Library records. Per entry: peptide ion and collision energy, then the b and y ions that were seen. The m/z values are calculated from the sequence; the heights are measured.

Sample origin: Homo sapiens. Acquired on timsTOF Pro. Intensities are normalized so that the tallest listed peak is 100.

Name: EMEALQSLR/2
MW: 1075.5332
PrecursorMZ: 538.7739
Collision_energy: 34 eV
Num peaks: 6
261.090 81 b2
375.235 54 y3
390.133 62 b3
461.170 47 b4
503.294 45 y4
616.378 100 y5

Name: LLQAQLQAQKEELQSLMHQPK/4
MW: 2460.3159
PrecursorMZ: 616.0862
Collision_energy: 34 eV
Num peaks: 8
227.175 100 b2
509.283 36 y4
640.324 79 y5
734.385 18 y12(2+)
753.408 31 y6
833.933 74 y14(2+)
840.440 77 y7
968.498 21 y8

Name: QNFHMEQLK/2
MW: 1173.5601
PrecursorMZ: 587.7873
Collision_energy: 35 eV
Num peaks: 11
260.197 100 y2
388.255 50 y3
517.298 61 y4
527.236 68 b4
648.339 98 y5
658.277 97 b5
785.397 43 y6
787.319 52 b6
915.378 56 b7
932.466 30 y7
1028.462 40 b8

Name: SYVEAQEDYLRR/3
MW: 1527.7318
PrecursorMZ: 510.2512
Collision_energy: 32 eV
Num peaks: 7
251.103 56 b2
490.251 59 y7(2+)
525.770 100 y8(2+)
590.291 81 y9(2+)
607.367 40 y4
639.826 69 y10(2+)
851.437 60 y6

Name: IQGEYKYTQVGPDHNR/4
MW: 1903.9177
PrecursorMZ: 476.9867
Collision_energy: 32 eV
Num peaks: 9
289.162 100 y2
426.221 73 y3
512.252 45 y9(2+)
541.248 47 y4
638.300 91 y5
695.322 58 y6
794.390 37 y7
882.436 16 b7
922.449 24 y8

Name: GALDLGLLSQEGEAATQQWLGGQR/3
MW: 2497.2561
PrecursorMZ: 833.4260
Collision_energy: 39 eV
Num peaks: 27
357.177 41 b4
360.199 92 y3
417.220 57 y4
470.261 43 b5
527.282 91 b6
530.305 62 y5
537.278 73 y9(2+)
608.315 72 y11(2+)
640.366 59 b7
716.384 56 y6
753.451 28 b8
765.868 46 y14(2+)
840.483 35 b9
844.442 57 y7
873.414 59 y16(2+)
929.956 83 y17(2+)
968.541 23 b10
972.501 51 y8
1015.008 53 y19(2+)
1071.551 100 y20(2+)
1073.549 51 y9
1097.584 28 b11
1144.586 61 y10
1154.605 70 b12
1215.623 30 y11
1283.648 30 b13
1401.687 32 y13

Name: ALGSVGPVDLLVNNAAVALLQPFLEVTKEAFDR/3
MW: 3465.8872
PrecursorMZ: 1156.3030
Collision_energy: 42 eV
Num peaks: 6
428.250 62 b5
485.272 78 b6
726.380 100 y12(2+)
765.389 72 y6
1022.588 20 b11
1121.656 65 b12

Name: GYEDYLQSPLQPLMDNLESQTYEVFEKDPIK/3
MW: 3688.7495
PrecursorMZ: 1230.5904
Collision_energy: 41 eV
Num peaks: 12
357.250 17 y3
628.225 51 b5
729.414 43 y6
741.309 60 b6
869.368 38 b7
876.483 45 y7
956.400 90 b8
1294.595 32 b11
1319.159 57 y22(2+)
1368.705 66 y11
1475.231 66 y25(2+)
1531.773 100 y26(2+)

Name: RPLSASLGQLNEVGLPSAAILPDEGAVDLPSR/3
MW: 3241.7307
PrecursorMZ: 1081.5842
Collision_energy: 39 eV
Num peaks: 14
587.315 54 y5
633.844 100 b12(2+)
634.828 72 y12(2+)
711.889 67 b14(2+)
757.420 79 y7
814.442 22 y8
854.449 24 y17(2+)
860.473 83 b17(2+)
895.992 57 b18(2+)
931.510 99 b19(2+)
988.052 97 b20(2+)
1044.594 82 b21(2+)
1155.564 60 y11
1167.121 50 y23(2+)